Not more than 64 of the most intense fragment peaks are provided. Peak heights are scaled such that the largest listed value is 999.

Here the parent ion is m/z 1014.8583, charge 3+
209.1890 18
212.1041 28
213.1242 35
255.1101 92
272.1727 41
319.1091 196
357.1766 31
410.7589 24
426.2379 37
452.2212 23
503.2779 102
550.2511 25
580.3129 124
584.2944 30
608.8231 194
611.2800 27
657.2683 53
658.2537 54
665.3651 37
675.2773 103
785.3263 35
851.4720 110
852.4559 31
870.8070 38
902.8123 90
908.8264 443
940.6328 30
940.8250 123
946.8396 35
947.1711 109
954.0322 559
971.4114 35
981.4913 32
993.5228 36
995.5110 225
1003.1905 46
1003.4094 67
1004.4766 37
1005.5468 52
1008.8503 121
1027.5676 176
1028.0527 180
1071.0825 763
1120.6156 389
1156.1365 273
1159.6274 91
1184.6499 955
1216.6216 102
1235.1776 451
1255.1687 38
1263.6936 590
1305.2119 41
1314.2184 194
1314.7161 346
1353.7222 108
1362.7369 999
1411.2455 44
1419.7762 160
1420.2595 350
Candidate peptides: {"GM[Oxidation]NPTGTGAVSFPRPGGLLGPGPGPGPTLNPR": 0.99}
Modifications: oxidation on M2
Monoisotopic mass: 3041.5505 Da
Precursor error: +0.8 ppm
Matched intensity: 86%
Backbone bonds with an ion: 17 of 31
Protein match: Decreased expression in renal and prostate cancer protein (DERPC, P0CG12)
Annotated peaks:
y2 272.1727
y8 851.4720
y8^2+ 426.2379
y10 1005.5468
y10^2+ 503.2779
y12 1159.6274
y12^2+ 580.3129
y13 1216.6216
y13^2+ 608.8231
y14^2+ 665.3651
y20^2+ 954.0322
y21^2+ 1027.5676
y22^2+ 1071.0825
y23^2+ 1120.6156
y24^2+ 1156.1365
y25^2+ 1184.6499
y26^2+ 1235.1776
y27^2+ 1263.6936
y28^2+ 1314.2184
y29^2+ 1362.7369
y29^3+ 908.8264
y30^2+ 1419.7762
y30^3+ 946.8396
b3 319.1091
b7 675.2773
y27-NH3^2+ 1255.1687
y28-H2O^2+ 1305.2119
y29-H2O^2+ 1353.7222
y30-NH3^2+ 1411.2455
b3-CH4SO 255.1101
b7-CH4SO 611.2800
b7-H2O 657.2683
b7-NH3 658.2537
b9-H2O 785.3263
b11-H2O 971.4114
parent-CH4SO^3+ 993.5228
parent-H2O^3+ 1008.8503
int. NP 212.1041
int. PTGT 357.1766
y30^3+ iso1 947.1711
y28^2+ iso1 1314.7161

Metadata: Material from Homo sapiens was analysed. Digested with trypsin. MS/MS fragmentation: HCD.